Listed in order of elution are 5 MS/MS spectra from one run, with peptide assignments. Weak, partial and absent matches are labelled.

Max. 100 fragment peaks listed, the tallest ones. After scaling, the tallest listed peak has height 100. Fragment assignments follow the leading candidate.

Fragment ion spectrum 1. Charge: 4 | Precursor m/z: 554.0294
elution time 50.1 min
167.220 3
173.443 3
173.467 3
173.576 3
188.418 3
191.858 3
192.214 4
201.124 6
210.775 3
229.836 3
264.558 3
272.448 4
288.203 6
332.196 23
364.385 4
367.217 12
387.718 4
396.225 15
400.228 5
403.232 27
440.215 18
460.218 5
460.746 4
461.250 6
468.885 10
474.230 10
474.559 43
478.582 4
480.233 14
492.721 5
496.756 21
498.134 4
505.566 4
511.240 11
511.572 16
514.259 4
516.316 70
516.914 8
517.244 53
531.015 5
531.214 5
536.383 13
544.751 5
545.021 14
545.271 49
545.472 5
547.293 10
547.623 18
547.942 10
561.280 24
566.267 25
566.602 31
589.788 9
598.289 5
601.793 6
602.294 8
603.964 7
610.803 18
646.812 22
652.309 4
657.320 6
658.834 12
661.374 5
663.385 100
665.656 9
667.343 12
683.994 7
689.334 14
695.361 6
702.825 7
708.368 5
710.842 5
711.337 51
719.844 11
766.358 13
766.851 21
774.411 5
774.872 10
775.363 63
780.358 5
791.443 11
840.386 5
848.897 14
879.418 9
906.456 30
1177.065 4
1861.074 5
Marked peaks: [(201.124, "y2-NH3"), (332.196, "y6²⁺"), (396.225, "y7²⁺"), (403.232, "y4"), (440.215, "b8²⁺"), (460.746, "y8²⁺"), (461.250, "y8²⁺ iso1"), (496.756, "b9²⁺"), (516.316, "y5"), (561.280, "b10²⁺"), (589.788, "b11²⁺"), (601.793, "y11-H2O²⁺"), (602.294, "y11-H2O²⁺ iso1"), (610.803, "y11²⁺"), (646.812, "b12²⁺"), (658.834, "y12-NH3²⁺"), (663.385, "y6"), (667.343, "y12²⁺"), (702.825, "b13-NH3²⁺"), (708.368, "y13-NH3²⁺"), (711.337, "b13²⁺"), (766.358, "b14-H2O²⁺"), (766.851, "b14-NH3²⁺"), (774.411, "y7-NH3"), (775.363, "b14²⁺"), (780.358, "b7"), (791.443, "y7"), (840.386, "b15-NH3²⁺"), (848.897, "b15²⁺"), (879.418, "b8")]
Call: LGEHN(deam)IDVLEGNEQFINAAK selected as M+1 - highly likely
Calculated monoisotopic mass: 2211.0808 Da; Species: Sus scrofa

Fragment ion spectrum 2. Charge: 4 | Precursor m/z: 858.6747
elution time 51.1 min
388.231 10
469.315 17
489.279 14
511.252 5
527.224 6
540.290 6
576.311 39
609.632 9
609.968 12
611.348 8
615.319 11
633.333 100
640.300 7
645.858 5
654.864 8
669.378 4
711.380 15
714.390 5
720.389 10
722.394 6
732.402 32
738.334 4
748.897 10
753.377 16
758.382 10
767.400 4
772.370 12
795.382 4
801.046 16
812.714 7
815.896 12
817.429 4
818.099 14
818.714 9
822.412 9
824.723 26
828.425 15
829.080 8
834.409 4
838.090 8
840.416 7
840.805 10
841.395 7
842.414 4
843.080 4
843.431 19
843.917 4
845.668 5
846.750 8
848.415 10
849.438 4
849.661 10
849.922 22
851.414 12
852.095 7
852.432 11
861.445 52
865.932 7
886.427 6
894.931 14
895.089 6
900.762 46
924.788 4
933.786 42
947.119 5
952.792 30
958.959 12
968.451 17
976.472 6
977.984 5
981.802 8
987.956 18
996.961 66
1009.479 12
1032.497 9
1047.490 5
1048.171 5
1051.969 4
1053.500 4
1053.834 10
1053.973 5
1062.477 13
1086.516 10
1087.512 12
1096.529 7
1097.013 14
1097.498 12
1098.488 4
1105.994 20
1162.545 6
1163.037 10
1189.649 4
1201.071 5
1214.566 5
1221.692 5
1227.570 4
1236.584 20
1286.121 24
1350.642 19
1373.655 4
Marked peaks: none
Call: unassigned

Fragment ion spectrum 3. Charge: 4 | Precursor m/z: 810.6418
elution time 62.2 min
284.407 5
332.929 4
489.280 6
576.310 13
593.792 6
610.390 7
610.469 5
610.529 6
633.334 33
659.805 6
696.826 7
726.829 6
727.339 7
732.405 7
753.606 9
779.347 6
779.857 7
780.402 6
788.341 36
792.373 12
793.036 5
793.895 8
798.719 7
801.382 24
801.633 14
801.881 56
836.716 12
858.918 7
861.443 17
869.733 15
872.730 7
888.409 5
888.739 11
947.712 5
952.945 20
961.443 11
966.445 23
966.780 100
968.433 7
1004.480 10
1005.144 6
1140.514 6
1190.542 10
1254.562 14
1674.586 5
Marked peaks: [(489.280, "y4"), (576.310, "y5"), (633.334, "y6"), (732.405, "y7"), (858.918, "y16²⁺"), (861.443, "y8"), (952.945, "y18²⁺"), (1004.480, "b9"), (1140.514, "b21²⁺"), (1254.562, "b23²⁺")]
Call: LNIPADQVELSMGMSADFQHAVEVGSTNVR plus an aluminium ion in place of three protons (+23.958 Da), site not determined - about even

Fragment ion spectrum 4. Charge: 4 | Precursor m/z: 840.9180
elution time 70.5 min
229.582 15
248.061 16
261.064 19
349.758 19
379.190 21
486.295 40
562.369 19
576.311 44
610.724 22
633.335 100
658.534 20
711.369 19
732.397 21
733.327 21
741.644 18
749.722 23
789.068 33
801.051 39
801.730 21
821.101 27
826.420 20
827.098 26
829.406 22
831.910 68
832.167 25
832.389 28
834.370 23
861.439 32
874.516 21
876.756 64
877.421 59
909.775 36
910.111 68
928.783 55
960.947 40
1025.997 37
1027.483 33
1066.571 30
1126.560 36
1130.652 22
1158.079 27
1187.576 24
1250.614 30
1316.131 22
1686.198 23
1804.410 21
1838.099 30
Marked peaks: [(576.311, "y5"), (633.335, "y6"), (711.369, "b13-H2O²⁺"), (732.397, "y7"), (861.439, "y8"), (876.756, "b24³⁺"), (909.775, "b25³⁺"), (910.111, "b25³⁺ iso1"), (928.783, "b26³⁺"), (960.947, "y18²⁺")]
Call: KLNIPADQVELSMGM(ox)SADFQHAVEVGSTNVR selected as M+1 - less likely; or KLNIPADQ(deam)VELSMGM(ox)SADFQHAVEVGSTNVR - less likely; or KLN(deam)IPADQVELSMGM(ox)SADFQHAVEVGSTNVR - less likely

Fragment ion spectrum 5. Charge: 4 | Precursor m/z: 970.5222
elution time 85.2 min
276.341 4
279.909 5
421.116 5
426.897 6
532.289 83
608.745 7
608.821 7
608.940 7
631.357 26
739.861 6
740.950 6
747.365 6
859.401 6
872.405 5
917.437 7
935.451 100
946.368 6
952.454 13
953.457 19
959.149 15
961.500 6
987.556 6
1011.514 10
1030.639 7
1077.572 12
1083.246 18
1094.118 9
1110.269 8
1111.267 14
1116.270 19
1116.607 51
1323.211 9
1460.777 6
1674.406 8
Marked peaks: [(532.289, "y4"), (608.821, "y10-H2O²⁺"), (631.357, "y5"), (987.556, "b19²⁺"), (1094.118, "b21²⁺"), (1323.211, "b25²⁺"), (1460.777, "b27²⁺"), (1674.406, "b31²⁺")]
Call: LISQ(deam)IVSSITASLRFDGALNVDLTEFQTNLVPYPR - less likely; or LISQIVSSITASLRFDGALN(deam)VDLTEFQTNLVPYPR - less likely; or LISQIVSSITASLRFDGALNVDLTEFQTNLVPYPR selected as M+1 - less likely

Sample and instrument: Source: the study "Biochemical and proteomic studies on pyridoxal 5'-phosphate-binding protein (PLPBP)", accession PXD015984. Material from Homo sapiens was analysed. Purified PLPBP cross-linked with DSSO (1:50 or 1:100), dimer and monomer forms separated, reduced, alkylated and digested; analysed on Orbitrap Fusion with EThcD or MS2-MS3 acquisition. Experimental condition: treatment: DSSO cross-linking. The proteins were cleaved with trypsin. Tandem mass spectra were obtained on Orbitrap Fusion ETD by means of CID fragmentation.